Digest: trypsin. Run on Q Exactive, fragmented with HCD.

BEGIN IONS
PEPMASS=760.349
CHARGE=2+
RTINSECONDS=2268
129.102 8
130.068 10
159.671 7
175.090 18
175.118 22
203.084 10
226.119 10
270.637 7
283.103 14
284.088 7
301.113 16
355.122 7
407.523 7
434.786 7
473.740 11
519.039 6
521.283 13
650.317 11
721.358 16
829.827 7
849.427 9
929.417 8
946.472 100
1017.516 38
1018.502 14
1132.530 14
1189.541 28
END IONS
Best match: MAQGDAPQAEQFAR
Match confidence: confident, 99%
Modified residues: none
Chemical formula: C63H98N20O22S
Calculated monoisotopic mass: 1518.6885 Da
Backbone bonds with an ion: 10 of 13
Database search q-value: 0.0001
Order not fixed by the main ion series: M1-A2, Q11-A13
Labelled peaks: 175.118 [y1] | 521.283 [y4] | 650.317 [y5] | 721.358 [y6] | 849.427 [y7] | 946.472 [y8] | 473.740 [y8++] | 1017.516 [y9] | 1132.530 [y10] | 1189.541 [y11] | 203.084 [b2] | 175.090 [a2] | 226.119 [internal-PQ] | 301.113 [internal-QGD]